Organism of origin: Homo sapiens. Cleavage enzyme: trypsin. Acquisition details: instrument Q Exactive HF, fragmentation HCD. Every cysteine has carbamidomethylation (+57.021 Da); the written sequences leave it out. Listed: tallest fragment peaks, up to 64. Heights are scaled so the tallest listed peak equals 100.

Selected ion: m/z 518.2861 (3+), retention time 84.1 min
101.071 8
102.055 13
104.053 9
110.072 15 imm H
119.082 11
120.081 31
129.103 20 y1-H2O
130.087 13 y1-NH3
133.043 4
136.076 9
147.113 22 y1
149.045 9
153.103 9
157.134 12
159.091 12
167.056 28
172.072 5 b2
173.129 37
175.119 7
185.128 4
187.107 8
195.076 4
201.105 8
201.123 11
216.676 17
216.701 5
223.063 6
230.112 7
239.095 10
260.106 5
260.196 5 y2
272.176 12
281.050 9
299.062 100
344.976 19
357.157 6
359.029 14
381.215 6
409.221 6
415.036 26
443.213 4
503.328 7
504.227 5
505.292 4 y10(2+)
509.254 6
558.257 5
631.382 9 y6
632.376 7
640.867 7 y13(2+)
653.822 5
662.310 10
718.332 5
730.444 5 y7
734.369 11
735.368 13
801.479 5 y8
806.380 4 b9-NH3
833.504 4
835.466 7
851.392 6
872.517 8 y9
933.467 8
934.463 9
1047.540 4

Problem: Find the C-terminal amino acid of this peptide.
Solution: K, lysine.

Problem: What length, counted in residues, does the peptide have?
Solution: A total of 16 residues.

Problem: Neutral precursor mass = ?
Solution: 1551.836 Da; that is (m/z − 1.00728) times 3.

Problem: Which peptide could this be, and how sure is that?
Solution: NGTSALHAAVLSGNIK
Probability correct: 99%
Competing matches: nothing close

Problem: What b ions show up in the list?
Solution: b2.